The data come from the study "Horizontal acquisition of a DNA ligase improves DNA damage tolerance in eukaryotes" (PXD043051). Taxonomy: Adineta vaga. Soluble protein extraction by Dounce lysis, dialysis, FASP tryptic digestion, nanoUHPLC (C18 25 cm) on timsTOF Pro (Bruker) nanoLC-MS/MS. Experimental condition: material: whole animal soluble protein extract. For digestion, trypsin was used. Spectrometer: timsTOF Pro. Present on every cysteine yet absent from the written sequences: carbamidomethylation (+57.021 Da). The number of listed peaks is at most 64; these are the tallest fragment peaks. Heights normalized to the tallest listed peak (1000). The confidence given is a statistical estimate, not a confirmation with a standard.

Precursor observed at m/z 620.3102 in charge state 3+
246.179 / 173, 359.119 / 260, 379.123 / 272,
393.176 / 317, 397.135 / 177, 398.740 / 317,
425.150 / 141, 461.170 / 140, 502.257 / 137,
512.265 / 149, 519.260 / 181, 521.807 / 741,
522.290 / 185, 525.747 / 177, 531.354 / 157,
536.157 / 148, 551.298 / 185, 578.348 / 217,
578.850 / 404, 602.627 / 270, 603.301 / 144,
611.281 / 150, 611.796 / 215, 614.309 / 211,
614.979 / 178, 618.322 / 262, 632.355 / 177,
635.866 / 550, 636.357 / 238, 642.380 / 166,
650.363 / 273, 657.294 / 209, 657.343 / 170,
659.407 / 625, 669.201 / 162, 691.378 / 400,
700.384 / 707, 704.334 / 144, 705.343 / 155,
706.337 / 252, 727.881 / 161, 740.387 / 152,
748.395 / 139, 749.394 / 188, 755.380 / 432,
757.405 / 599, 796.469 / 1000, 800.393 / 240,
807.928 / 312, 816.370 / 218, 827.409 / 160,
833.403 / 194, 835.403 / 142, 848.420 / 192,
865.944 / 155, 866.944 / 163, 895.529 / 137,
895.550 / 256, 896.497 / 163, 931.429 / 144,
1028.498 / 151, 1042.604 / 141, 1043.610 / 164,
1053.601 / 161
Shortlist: {"EDTNEDIFVHQTAIVK": "very high"}
PTMs: none
Theoretical neutral mass: 1857.9109 Da
Precursor error: -1.1 ppm
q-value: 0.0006
Neutral mass: 1857.909 Da
Stretches of unproven order: E1-D2, T12-I14, V15-K16
Labelled peaks:
246.179  y2
359.119  internal NED
398.740  y7^2
512.265  internal FVHQ
521.807  y9^2
531.354  y5
578.348  y10^2
614.309  prec-H2O^3
635.866  y11^2
642.380  y6-NH3
659.407  y6
691.378  y12-H2O^2
700.384  y12^2
748.395  y13-H2O^2
757.405  y13^2
796.469  y7
807.928  y14^2
895.529  y8
1042.604  y9
1043.610  y9+i